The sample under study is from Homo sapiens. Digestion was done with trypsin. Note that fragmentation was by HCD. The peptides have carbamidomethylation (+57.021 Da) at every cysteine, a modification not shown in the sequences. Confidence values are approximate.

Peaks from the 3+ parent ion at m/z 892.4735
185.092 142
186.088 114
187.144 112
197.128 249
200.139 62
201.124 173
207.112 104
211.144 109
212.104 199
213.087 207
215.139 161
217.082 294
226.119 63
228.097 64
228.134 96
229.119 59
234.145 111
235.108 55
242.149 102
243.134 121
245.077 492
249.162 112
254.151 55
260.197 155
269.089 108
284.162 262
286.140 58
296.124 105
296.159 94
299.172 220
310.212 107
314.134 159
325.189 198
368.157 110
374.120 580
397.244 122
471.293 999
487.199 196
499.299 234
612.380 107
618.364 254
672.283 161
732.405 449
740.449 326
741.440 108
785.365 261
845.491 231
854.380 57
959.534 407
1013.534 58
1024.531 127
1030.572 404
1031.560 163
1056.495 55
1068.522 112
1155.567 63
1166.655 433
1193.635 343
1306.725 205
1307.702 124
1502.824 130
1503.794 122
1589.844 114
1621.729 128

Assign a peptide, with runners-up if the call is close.
DEELGQLSTISPVLYANINFPNLK
Confidence: very strong, 99%
Other contenders: none close

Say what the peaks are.
185.092: internal-SP | 186.088: internal-GQ | 187.144: internal-TI-CO | 197.128: internal-PV | 200.139: internal-NI-CO | 201.124: internal-LS | 207.112: internal-YA-CO | 212.104: internal-PN | 215.139: internal-TI | 217.082: a2 | 228.134: internal-NI | 235.108: internal-YA | 242.149: internal-QL | 243.134: internal-EL | 245.077: b2 | 260.197: y2 | 284.162: internal-SPV | 299.172: internal-LGQ | 310.212: internal-PVL | 325.189: internal-PNL | 374.120: b3 | 397.244: internal-ISPV | 471.293: y4 | 487.199: b4 | 618.364: y5 | 672.283: b6 | 732.405: y6 | 785.365: b7 | 845.491: y7 | 854.380: b8-H2O | 959.534: y8 | 1013.534: y9-NH3 | 1030.572: y9 | 1068.522: b10-H2O | 1155.567: b11-H2O | 1193.635: y10 | 1306.725: y11 | 1502.824: y13